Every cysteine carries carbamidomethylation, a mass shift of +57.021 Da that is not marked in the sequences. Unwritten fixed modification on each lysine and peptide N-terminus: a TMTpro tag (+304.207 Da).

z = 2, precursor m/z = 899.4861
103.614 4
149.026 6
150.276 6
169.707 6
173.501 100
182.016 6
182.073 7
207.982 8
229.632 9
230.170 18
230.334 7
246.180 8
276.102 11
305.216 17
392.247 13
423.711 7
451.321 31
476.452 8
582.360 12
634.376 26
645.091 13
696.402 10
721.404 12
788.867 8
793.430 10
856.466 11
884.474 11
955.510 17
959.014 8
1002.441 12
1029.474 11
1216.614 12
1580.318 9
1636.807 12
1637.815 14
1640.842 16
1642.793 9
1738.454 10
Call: SLESYAFNMK (99%)
Formula: C69[13C]14H130N14[15N]4O23S
Precursor mass error: -2.9 ppm
Share of listed intensity explained: 31%
Backbone bonds with an ion: 8 of 9
Protein: Heat shock cognate 71 kDa protein (Hspa8, P63017)
Neutral mass: 1796.958 Da
Cleavage: one end was not made by the enzyme
Order taken from the database: L2-E3
Annotated peaks:
intact tag: 305.216
b1: 392.247
y1: 451.321
y2: 582.360
b3: 634.376
y3: 696.402
b4: 721.404
b5: 884.474
b6: 955.510
b8: 1216.614

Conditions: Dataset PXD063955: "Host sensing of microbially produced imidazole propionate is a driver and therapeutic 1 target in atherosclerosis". This one is from Mus musculus. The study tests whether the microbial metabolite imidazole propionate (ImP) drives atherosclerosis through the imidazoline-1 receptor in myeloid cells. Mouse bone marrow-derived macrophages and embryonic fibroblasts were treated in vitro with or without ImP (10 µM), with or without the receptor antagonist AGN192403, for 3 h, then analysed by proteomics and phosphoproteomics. The proteins were cleaved with trypsin. The instrument was Orbitrap Fusion, and the fragmentation method was HCD.